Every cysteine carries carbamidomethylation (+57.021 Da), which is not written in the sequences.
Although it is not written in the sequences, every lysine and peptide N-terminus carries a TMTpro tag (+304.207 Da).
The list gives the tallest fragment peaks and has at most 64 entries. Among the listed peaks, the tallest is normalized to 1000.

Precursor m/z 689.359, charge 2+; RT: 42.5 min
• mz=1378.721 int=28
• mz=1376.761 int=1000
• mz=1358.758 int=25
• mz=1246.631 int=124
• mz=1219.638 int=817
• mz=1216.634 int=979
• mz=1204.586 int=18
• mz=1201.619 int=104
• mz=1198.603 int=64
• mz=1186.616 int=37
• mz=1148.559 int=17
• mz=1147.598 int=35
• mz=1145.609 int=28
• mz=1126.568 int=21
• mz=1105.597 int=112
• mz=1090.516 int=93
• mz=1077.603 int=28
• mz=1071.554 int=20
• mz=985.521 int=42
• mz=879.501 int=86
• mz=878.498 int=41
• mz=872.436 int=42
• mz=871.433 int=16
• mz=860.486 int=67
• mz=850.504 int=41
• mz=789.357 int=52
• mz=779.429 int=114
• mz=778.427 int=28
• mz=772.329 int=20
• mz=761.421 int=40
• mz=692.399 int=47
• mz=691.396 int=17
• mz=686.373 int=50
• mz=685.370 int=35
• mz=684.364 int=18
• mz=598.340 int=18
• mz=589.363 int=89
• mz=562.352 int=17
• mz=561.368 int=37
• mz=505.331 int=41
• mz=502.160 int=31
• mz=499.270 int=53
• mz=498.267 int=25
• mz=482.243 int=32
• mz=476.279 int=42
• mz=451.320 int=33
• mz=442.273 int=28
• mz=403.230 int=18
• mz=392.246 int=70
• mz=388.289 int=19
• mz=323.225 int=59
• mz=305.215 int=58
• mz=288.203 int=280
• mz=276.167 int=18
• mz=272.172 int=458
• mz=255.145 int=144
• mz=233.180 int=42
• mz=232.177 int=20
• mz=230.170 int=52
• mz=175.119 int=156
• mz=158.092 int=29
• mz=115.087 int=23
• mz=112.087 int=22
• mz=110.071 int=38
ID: GNLPCEDLR
Match probability: 90%
Molecular formula: C51[13C]7H97N15[15N]2O19S
Intensity explained: 14%
Backbone bonds with an ion: 5 of 8
Protein: Connector enhancer of kinase suppressor of ras 2 (Cnksr2, Q9Z1T4)
Location: 368-376
Species: Rattus norvegicus
Observed mass: 1376.703 Da
Residues the ladder does not order: G1-N2, P4-E6
Labelled peaks: {"175.119": "y1", "288.203": "y2", "403.230": "y3", "789.357": "y6", "476.279": "b2", "589.363": "b3", "1090.516": "b7", "158.092": "y1-NH3", "772.329": "y6-NH3", "561.368": "a3", "112.087": "R-NH3 immonium", "305.215": "cleaved tag"}
Further peaks fit a co-eluting peptide: SIGESVPEPR (2+), giving y2 272.172, y4 498.267, b2 505.331, b3 562.352, y6 684.364, b4 691.396, b5 778.427

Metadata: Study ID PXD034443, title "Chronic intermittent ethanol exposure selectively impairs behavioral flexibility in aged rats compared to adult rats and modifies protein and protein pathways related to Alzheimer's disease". The sample material stems from Rattus norvegicus. Sample conditions: material: hippocampus; time: aged (70 weeks old at start); tmt mix: ethanol gavage and water gavage rats; fraction: 15. The enzyme used for digestion was trypsin. The peptides were measured on Q Exactive HF.